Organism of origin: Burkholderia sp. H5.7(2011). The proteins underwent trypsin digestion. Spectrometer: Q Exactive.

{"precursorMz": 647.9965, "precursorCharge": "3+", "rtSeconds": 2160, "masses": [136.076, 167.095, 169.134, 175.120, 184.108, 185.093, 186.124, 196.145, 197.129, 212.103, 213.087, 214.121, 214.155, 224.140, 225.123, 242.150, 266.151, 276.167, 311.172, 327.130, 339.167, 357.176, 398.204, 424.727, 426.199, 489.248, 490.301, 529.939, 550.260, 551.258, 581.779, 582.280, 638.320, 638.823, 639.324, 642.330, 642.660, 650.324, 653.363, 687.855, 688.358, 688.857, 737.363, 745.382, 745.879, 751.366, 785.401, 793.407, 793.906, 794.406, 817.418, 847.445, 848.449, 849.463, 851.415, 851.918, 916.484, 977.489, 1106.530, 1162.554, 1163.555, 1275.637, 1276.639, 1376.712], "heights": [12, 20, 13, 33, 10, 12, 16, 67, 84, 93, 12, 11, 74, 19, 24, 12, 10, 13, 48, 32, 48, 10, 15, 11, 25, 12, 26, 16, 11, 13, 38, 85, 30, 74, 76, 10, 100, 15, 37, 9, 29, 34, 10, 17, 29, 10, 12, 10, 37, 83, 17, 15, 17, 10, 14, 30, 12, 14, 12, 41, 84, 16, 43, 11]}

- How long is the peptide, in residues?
  Its length is 16 residues.

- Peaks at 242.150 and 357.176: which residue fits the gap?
  A gap of 115.026 fits aspartate (D), residue mass 115.027.

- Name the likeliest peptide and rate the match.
  QIDPNVIGEEH(cam)YTITR (confidence 0.90)

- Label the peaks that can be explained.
  175.120 = y1, 276.167 = y2, 490.301 = y4, 653.363 = y5, 847.445 = y6, 1162.554 = y9, 581.779 = y9²⁺, 1275.637 = y10, 638.320 = y10²⁺, 687.855 = y11²⁺, 793.407 = y13²⁺, 242.150 = b2, 357.176 = b3, 186.124 = y3-H2O²⁺, 224.140 = b2-H2O, 225.123 = b2-NH3, 339.167 = b3-H2O, 550.260 = b5-H2O, 214.155 = a2, 311.172 = internal PNV, 327.130 = internal DPN, 426.199 = internal DPNV, 136.076 = imm Y

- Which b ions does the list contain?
  b2 and b3.

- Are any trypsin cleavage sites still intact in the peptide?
  None were missed.